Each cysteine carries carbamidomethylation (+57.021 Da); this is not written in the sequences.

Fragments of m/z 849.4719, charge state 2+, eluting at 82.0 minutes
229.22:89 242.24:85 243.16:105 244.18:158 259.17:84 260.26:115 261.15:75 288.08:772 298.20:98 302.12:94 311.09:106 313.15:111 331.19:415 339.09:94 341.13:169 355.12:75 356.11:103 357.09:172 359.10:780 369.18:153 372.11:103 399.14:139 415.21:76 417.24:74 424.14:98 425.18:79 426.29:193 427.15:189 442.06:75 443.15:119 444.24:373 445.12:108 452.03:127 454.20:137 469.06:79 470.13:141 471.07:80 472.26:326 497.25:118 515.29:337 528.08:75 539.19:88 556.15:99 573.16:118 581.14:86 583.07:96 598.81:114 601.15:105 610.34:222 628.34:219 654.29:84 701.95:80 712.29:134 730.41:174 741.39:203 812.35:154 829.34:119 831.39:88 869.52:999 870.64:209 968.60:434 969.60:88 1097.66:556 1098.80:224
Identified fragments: y9 869.52, b4 359.10, b3 288.08, y11 1097.66, y10 968.60, y3 331.19, y4 444.24, y5 515.29, b5 472.26, y11 13C 1098.80, y6-H2O 610.34, y6 628.34, y9 13C 870.64, y7 741.39, y4-H2O 426.29, b4-H2O 341.13, b5-H2O 454.20, b7-H2O 712.29, b8 829.34, y5-H2O 497.25, a6 573.16, y2 260.26, y3-H2O 313.15, y4 13C 445.12, b6 601.15, y2-NH3 243.16, y10 13C 969.60, y2-H2O 242.24
Possible peptides:
1. DGDALEEVGAIIALALK | 99%
Modified residues: none
Chemical formula: C75H128N18O26
Precursor error: +2.7 ppm
Intensity explained: 67%
Protein: Serine hydroxymethyltransferase (glyA, P39148)
Residues: 369-385
Species: Bacillus subtilis
Neutral mass: 1696.929 Da

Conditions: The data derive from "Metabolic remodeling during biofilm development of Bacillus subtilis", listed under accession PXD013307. Sample species: Bacillus subtilis subsp. subtilis NCIB 3610 = ATCC 6051 = DSM 10. Sample conditions: strain: NCIB 3610; material: pellicle biofilm cells; time: 32 h. Peptides were generated by digestion with trypsin. Fragmentation was done with HCD. Fragment m/z values are accurate only to about 0.5.